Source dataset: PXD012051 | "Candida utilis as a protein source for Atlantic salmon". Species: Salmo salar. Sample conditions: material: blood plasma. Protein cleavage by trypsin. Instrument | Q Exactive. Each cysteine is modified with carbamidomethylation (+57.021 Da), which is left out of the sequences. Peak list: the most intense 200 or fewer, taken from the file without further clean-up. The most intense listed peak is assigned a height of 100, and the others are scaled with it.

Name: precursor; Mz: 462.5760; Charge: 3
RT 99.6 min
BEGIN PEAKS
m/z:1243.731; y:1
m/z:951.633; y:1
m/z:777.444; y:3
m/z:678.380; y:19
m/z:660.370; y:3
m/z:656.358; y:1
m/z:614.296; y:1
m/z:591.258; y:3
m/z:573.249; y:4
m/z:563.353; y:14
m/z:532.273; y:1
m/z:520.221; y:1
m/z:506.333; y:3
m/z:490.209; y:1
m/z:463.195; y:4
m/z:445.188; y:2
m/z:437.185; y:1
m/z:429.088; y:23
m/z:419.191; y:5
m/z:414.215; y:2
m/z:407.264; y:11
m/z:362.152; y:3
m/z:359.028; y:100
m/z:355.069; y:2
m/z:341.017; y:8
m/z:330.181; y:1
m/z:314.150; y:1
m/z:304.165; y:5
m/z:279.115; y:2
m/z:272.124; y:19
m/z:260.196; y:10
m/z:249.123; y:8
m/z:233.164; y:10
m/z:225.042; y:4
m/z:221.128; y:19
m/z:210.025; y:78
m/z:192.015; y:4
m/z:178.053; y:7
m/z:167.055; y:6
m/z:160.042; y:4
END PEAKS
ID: TFMGATVDGVFLK, 99%
Molecular formula: C64H100N14O18S
Bonds covered: 8 of 12
Precursor neutral mass: 1384.706 Da
Explained peaks: a2 221.128 | b2 249.123 | y2 260.196 | VDG internal 272.124 | GVF internal 304.165 | b3-H2O 362.152 | y3 407.264 | DGVF internal 419.191 | b4 437.185 | b5-H2O 490.209 | y4 506.333 | y5 563.353 | b6-H2O 591.258 | y6-H2O 660.370 | y6 678.380 | y7 777.444